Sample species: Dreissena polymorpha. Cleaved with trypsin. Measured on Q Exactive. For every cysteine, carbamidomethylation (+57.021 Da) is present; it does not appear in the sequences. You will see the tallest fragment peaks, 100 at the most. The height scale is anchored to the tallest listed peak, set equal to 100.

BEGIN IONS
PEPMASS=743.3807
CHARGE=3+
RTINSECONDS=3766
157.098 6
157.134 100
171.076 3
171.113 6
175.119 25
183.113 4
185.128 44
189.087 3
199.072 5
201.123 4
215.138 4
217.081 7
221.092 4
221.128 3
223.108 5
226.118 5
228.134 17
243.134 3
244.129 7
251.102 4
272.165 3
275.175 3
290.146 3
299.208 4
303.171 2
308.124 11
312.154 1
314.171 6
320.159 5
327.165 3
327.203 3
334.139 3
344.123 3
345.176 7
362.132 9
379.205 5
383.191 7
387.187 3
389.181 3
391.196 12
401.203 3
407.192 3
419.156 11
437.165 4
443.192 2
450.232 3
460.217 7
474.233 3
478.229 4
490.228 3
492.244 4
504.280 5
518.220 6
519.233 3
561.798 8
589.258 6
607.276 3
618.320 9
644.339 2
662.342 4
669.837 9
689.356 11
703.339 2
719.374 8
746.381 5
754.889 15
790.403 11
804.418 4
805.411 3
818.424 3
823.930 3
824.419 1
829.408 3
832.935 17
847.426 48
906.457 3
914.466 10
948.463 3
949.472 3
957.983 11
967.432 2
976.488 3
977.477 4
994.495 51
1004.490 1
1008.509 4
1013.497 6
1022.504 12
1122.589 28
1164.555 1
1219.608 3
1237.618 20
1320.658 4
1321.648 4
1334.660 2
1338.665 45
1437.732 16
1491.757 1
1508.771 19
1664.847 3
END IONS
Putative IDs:
- AIESYGVAVTDKFGTANLTDR [almost certain, 99%]
Mods: none | Chemical formula: C97H154N26O34 | Theoretical neutral mass: 2227.1121 Da | Precursor mass error: +3.7 ppm | Share of listed intensity explained: 85% | Organism: Dreissena polymorpha | Measured neutral mass: 2227.120 Da
Fragment ions: 175.119: y_1; 290.146: y_2; 391.196: y_3; 504.280: y_4; 618.320: y_5; 689.356: y_6; 790.403: y_7; 847.426: y_8; 994.495: y_9; 1122.589: y_10; 561.798: y_10^2; 1237.618: y_11; 1338.665: y_12; 669.837: y_12^2; 1437.732: y_13; 719.374: y_13^2; 1508.771: y_14; 754.889: y_14^2; 804.418: y_15^2; 1664.847: y_16; 832.935: y_16^2; 914.466: y_17^2; 957.983: y_18^2; 1022.504: y_19^2; 185.128: b_2; 314.171: b_3; 401.203: b_4; 244.129: y_4-NH3^2; 829.408: y_8-H2O; 976.488: y_9-H2O; 977.477: y_9-NH3; 1219.608: y_11-H2O; 1320.658: y_12-H2O; 1321.648: y_12-NH3; 746.381: y_14-NH3^2; 823.930: y_16-H2O^2; 824.419: y_16-NH3^2; 949.472: y_18-NH3^2; 1013.497: y_19-H2O^2; 383.191: b_4-H2O; 157.134: a_2; 157.098: int(GV); 171.113: int(VA); 183.113: int(VT-H2O); 189.087: int(ES-CO); 199.072: int(ES-H2O); 201.123: int(VT); 215.138: int(LT); 217.081: int(ES); 221.092: int(YG); 223.108: int(SY-CO); 228.134: int(NL); 243.134: int(IE); 251.102: int(SY); 308.124: int(SYG); 320.159: int(YGV); 327.165: int(TDK-H2O); 327.203: int(GVAV); 345.176: int(TDK); 387.187: int(AVTD); 407.192: int(SYGV); 437.165: int(ESYG); 492.244: int(TDKF)